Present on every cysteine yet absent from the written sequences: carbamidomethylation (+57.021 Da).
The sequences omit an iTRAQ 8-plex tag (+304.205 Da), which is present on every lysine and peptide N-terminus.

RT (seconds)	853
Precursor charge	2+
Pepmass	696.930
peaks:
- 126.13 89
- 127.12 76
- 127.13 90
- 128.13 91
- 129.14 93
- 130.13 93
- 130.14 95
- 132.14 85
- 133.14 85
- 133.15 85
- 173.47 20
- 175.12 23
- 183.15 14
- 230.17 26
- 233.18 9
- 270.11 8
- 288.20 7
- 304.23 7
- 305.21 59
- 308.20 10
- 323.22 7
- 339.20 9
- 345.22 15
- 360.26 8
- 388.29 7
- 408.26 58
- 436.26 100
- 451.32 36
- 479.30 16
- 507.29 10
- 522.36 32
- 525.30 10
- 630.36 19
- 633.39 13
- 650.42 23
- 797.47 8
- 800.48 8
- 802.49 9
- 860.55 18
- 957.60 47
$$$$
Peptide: MPPIQAK
Estimated probability: 99%
Mods: only the fixed ones; Calculated monoisotopic mass: 1391.8420 Da; From protein: Eukaryotic translation initiation factor 5 (TIF5, P38431); Organism: Saccharomyces cerevisiae; Neutral mass: 1391.845 Da; Residues the ladder does not order: none
Identified fragments:
m/z 305.21: cleaved tag
m/z 308.20: int(PPI)
m/z 339.20: int(PIQ)
m/z 408.26: a(1)+
m/z 436.26: b(1)+
m/z 451.32: y(1)+
m/z 479.30: y(6)++
m/z 507.29: int(PPIQA)
m/z 522.36: y(2)+
m/z 630.36: b(3)+
m/z 633.39: y(3)-NH3+
m/z 650.42: y(3)+
m/z 860.55: y(5)+
m/z 957.60: y(6)+

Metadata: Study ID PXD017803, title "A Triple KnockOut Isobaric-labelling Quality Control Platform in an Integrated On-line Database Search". Sample from Saccharomyces cerevisiae. Protease: trypsin. Fragmentation technique: HCD.